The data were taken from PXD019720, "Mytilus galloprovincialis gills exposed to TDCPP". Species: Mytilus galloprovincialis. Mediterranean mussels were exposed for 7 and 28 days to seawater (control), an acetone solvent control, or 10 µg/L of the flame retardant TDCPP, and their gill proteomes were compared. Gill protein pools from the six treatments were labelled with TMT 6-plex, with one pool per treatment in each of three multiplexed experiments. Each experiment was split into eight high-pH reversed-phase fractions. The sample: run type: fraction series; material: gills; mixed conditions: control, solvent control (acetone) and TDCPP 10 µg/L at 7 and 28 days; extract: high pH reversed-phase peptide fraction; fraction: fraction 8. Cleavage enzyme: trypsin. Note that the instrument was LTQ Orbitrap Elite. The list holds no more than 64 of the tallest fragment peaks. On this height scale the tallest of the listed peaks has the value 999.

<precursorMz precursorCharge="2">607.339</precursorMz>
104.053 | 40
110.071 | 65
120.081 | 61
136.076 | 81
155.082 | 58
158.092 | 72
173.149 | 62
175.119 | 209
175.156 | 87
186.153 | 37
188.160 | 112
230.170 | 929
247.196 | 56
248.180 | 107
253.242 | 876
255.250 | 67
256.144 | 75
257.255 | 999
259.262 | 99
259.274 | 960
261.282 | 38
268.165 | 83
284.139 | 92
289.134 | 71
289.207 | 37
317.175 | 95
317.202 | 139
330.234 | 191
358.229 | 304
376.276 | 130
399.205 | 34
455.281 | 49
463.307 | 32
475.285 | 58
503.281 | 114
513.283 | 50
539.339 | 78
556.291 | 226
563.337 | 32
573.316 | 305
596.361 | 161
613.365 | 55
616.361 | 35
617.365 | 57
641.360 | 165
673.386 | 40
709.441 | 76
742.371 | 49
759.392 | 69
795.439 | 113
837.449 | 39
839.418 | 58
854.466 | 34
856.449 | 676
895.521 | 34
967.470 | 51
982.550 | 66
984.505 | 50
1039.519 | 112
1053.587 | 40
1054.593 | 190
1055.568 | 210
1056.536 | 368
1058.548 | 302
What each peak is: y1 = 175.12 | y5 = 573.32 | y6 = 759.39 | y7 = 856.45 | b1 = 358.23 | b2 = 455.28 | b3 = 641.36 | b5 = 795.44 | y1-NH3 = 158.09 | y2-NH3 = 289.13 | y5-NH3 = 556.29 | y6-NH3 = 742.37 | y7-NH3 = 839.42 | a1 = 330.23 | a3 = 613.37 | int. PGL = 268.17 | int. PGLM = 399.21 | imm. M = 104.05 | tag ion = 230.17
Suggested sequence: [TMT6plex]-QPWPGLMR
Estimated confidence: very high
PTMs: a TMT 6/10/11-plex tag on the N-terminus
Matched intensity: 36%
Backbone bonds with an ion: 5 of 7
Protein match: acetate--CoA ligase (MGAL_10B092224A, A0A8B6DFH9)
Order not fixed by the main ion series: P4-G5, L6-M7